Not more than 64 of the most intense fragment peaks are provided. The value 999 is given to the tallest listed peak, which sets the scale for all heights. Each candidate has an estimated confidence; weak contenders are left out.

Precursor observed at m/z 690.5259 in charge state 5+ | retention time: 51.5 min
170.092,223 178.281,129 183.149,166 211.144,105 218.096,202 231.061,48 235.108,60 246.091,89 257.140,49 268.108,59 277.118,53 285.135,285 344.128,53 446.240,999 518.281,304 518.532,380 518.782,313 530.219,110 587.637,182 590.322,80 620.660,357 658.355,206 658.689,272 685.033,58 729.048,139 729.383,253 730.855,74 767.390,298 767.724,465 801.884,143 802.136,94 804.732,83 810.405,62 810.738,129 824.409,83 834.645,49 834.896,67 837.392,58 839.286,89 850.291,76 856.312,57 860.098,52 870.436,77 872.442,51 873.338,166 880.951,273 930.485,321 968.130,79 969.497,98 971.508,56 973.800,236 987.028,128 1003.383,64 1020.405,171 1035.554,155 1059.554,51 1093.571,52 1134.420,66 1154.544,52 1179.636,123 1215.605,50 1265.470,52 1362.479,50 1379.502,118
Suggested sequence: NMFHPMDFEDDPLVLNEIREDLRVEC[Carbamidomethyl]SK (prob. 0.90)
Formula: C148H230N40O49S3 | Backbone bonds with an ion: 12 of 27 | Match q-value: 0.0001 | Measured neutral mass: 3447.593 Da
Fragment matches:
170.092,223(none) 178.281,129(none) 183.149,166(int. PL-CO) 211.144,105(int. PL) 218.096,202(a2) 231.061,48(int. DD) 235.108,60(none) 246.091,89(b2) 257.140,49(int. FH-CO) 268.108,59(none) 277.118,53(int. FE) 285.135,285(int. FH) 344.128,53(int. PMD) 446.240,999(y7++) 518.281,304(none) 518.532,380(none) 518.782,313(none) 530.219,110(b4) 587.637,182(y14+++) 590.322,80(none) 620.660,357(y15+++) 658.355,206(y16+++) 658.689,272(y16+++ isotope) 685.033,58(none) 729.048,139(y18+++) 729.383,253(y18+++ isotope) 730.855,74(none) 767.390,298(y12++) 767.724,465(none) 801.884,143(none) 802.136,94(none) 804.732,83(none) 810.405,62(y20+++) 810.738,129(y20+++ isotope) 824.409,83(y13++) 834.645,49(none) 834.896,67(none) 837.392,58(none) 839.286,89(none) 850.291,76(none) 856.312,57(b7-NH3) 860.098,52(none) 870.436,77(none) 872.442,51(y14-NH3++) 873.338,166(b7) 880.951,273(y14++) 930.485,321(y15++) 968.130,79(none) 969.497,98(none) 971.508,56(none) 973.800,236(y24+++) 987.028,128(y16++) 1003.383,64(b8-NH3) 1020.405,171(b8) 1035.554,155(y17++) 1059.554,51(none) 1093.571,52(none) 1134.420,66(none) 1154.544,52(none) 1179.636,123(none) 1215.605,50(none) 1265.470,52(none) 1362.479,50(b11-NH3) 1379.502,118(b11)

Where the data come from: Organisms in this study: Homo sapiens and Mus musculus. Sample conditions: genotype: JMJD5 wild type. Proteolysis: trypsin. The peptide ions were fragmented by HCD; the mass spectrometer was Orbitrap Fusion Lumos.